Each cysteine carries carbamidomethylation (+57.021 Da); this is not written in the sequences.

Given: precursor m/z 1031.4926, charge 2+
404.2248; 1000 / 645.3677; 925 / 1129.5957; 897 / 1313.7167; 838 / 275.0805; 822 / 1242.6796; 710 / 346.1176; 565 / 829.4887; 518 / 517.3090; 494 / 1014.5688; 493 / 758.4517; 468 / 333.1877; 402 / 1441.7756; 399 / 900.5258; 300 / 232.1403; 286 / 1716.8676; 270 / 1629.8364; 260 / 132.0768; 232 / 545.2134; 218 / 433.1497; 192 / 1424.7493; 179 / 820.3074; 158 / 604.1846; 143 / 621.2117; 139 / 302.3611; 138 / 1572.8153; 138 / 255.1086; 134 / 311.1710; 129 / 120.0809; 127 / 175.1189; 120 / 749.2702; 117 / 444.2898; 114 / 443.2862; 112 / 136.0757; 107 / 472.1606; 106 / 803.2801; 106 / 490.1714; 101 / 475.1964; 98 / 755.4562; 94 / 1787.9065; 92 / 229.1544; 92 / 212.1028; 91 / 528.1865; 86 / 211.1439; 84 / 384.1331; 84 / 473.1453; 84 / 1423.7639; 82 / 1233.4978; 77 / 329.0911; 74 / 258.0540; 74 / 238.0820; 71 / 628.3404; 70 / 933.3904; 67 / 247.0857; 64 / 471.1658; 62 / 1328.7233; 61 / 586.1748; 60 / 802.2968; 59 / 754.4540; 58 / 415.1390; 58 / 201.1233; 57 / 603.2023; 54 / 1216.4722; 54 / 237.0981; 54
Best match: NCASGMQALDNAAIQIATGR [very high]
Mods: only the fixed ones; Formula: C82H140N28O30S2; Monoisotopic mass: 2060.9732 Da; Precursor error: -1.2 ppm; Bonds covered: 18 of 19; Neutral mass: 2060.971 Da
Matched peaks: 175.1189 y1, 232.1403 y2, 333.1877 y3, 404.2248 y4, 517.3090 y5, 645.3677 y6, 758.4517 y7, 829.4887 y8, 900.5258 y9, 1014.5688 y10, 1129.5957 y11, 1242.6796 y12, 1313.7167 y13, 1441.7756 y14, 1572.8153 y15, 1629.8364 y16, 1716.8676 y17, 1787.9065 y18, 275.0805 b2, 346.1176 b3, 433.1497 b4, 490.1714 b5, 621.2117 b6, 749.2702 b7, 820.3074 b8, 933.3904 b9, 1233.4978 b12, 628.3404 y6-NH3, 1423.7639 y14-H2O, 1424.7493 y14-NH3, 258.0540 b2-NH3, 329.0911 b3-NH3, 415.1390 b4-H2O, 472.1606 b5-H2O, 473.1453 b5-NH3, 603.2023 b6-H2O, 604.1846 b6-NH3, 802.2968 b8-H2O, 803.2801 b8-NH3, 1216.4722 b12-NH3, 247.0857 a2

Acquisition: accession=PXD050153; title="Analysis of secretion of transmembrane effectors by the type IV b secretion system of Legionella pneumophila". Origin (species): Legionella pneumophila. The proteins were cleaved with trypsin. The instrument was Q Exactive, and the fragmentation method was HCD.